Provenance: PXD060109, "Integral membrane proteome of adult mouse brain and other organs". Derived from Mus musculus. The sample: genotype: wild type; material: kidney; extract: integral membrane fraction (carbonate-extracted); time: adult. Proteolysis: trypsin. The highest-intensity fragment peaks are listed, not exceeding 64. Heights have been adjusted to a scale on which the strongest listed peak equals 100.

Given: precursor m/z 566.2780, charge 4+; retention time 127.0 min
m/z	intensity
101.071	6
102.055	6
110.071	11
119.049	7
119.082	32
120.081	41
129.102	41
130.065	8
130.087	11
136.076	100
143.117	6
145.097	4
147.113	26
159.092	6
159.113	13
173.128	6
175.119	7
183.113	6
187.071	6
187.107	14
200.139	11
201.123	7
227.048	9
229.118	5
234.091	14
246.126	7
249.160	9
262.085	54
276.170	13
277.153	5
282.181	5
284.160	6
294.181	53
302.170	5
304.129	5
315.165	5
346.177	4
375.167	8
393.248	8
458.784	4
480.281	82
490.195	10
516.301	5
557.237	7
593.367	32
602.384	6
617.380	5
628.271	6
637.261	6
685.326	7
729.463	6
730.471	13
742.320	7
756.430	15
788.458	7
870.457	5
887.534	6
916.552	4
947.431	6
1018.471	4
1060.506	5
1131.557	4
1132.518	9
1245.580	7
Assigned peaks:
147.113	y(1)
294.181	y(2)
393.248	y(3)
480.281	y(4)
593.367	y(5)
756.430	y(6)
870.457	y(7)
262.085	b(2)
375.167	b(3)
490.195	b(4)
637.261	b(5)
129.102	y(1)-H2O
130.087	y(1)-NH3
276.170	y(2)-H2O
277.153	y(2)-NH3
234.091	a(2)
159.113	int(SV-CO)
173.128	int(IS-CO)
183.113	int(IS-H2O)
187.071	int(GE)
187.107	int(SV)
201.123	int(IS)
229.118	int(ID)
557.237	int(PWSGE)
628.271	int(PWSGEA)
102.055	Imm-E
120.081	Imm-F
136.076	Imm-Y
159.092	Imm-W
Putative peptide: TC[+57.0215]IDFKPWSGEANYISVFK 0.99
Cleavages seen: 11 of 18; Neutral mass: 2261.083 Da; Residues the ladder does not order: T1-C2, K6-A12